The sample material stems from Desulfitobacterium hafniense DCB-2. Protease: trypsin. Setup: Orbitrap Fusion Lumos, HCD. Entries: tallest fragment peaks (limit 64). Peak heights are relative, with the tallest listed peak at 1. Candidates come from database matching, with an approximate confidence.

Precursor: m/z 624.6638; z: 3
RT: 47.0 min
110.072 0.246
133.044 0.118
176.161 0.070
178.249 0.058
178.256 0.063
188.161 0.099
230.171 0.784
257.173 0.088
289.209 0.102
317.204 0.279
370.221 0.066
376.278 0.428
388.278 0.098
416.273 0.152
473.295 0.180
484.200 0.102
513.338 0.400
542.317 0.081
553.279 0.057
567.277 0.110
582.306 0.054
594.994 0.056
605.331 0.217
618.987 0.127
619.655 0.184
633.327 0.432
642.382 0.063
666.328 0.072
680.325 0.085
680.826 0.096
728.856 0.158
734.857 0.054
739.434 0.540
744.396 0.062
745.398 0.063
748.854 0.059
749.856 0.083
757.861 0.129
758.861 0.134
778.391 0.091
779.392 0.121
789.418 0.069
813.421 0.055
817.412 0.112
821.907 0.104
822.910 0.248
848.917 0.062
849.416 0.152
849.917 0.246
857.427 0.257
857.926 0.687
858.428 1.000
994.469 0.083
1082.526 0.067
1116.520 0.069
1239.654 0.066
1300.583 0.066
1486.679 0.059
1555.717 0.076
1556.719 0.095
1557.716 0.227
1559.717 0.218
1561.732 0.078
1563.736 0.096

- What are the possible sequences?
  [+229.1629]-SVGC[+57.0215]PSC[+57.0215]RPEHK[+229.1629], 99%

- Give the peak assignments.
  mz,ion
376.278,y1
513.338,y2
257.173,y2²⁺
642.382,y3
739.434,y4
370.221,y4²⁺
1239.654,y8
728.856,y10²⁺
778.391,y11²⁺
317.204,b1
416.273,b2
473.295,b3
633.327,b4
817.412,b6
567.277,b8²⁺
680.325,b10²⁺
748.854,b11²⁺
1116.520,b8-NH3
289.209,a1
388.278,a2
605.331,a4
789.418,a6
618.987,parent-NH3³⁺
110.072,Imm-H
133.044,Imm-C(cam)
230.171,cleaved tag
680.826,b10²⁺+i

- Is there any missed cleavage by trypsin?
  It has none.